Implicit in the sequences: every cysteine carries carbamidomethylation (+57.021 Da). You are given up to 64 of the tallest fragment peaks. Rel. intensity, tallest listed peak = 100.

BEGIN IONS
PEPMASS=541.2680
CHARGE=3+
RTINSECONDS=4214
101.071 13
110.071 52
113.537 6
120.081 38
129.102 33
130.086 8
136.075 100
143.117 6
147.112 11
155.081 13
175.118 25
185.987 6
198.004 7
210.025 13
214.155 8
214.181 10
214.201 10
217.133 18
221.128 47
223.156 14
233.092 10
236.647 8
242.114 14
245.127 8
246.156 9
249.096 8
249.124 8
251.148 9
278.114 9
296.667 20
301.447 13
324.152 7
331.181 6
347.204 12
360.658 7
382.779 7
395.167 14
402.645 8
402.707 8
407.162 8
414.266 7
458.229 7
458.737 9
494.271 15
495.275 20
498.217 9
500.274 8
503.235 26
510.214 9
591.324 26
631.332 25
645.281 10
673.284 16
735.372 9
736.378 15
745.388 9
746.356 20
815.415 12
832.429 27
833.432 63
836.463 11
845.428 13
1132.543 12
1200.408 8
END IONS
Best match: TFQLDTAVDKPCAR
P(correct): 90%
Other candidates: n/a
Theoretical neutral mass: 1620.7930 Da | Mass error: -6.7 ppm | Intensity explained: 24% | Neutral mass: 1620.782 Da
Fragment matches: y(1) at 175.118 | y(2) at 246.156 | y(4) at 503.235 | y(5) at 631.332 | y(6) at 746.356 | y(7) at 845.428 | y(8)^2+ at 458.737 | y(10) at 1132.543 | b(2) at 249.124 | a(2) at 221.128 | Imm-Q at 101.071 | Imm-F at 120.081

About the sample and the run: Material from Sus scrofa domesticus was analysed. Peptides were generated by digestion with trypsin. Acquisition details: instrument Q Exactive HF, fragmentation HCD.